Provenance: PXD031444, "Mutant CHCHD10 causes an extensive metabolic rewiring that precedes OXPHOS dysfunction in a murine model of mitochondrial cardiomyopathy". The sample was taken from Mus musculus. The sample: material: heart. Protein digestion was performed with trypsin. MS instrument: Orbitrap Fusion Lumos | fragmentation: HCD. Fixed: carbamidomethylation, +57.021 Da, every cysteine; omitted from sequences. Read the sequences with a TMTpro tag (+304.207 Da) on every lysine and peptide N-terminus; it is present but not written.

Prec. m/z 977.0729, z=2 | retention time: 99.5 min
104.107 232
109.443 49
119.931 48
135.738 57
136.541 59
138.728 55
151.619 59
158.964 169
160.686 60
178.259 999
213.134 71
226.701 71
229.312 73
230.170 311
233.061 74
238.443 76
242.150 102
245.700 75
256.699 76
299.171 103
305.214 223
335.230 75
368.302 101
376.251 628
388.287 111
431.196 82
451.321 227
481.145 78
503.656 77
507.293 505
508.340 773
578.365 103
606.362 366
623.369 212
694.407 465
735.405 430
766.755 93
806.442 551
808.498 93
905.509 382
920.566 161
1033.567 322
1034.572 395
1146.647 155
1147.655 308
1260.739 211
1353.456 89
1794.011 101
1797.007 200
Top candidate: AMVEAVQLIADGK
Posterior probability: 99%
Mods: only the fixed ones
Precursor mass error: +2.6 ppm
Matched intensity: 60%
Backbone bonds with an ion: 12 of 12
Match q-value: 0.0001
Taxon: Mus musculus
Annotated peaks:
- 451.321: y1+
- 508.340: y2+
- 623.369: y3+
- 694.407: y4+
- 920.566: y6+
- 376.251: b1+
- 507.293: b2+
- 606.362: b3+
- 735.405: b4+
- 806.442: b5+
- 905.509: b6+
- 1033.567: b7+
- 1146.647: b8+
- 578.365: a3+
- 242.150: internal-QL
- 299.171: internal-AVQ
- 431.196: internal-MVEA
- 305.214: cleaved tag
- 1034.572: b7+ iso1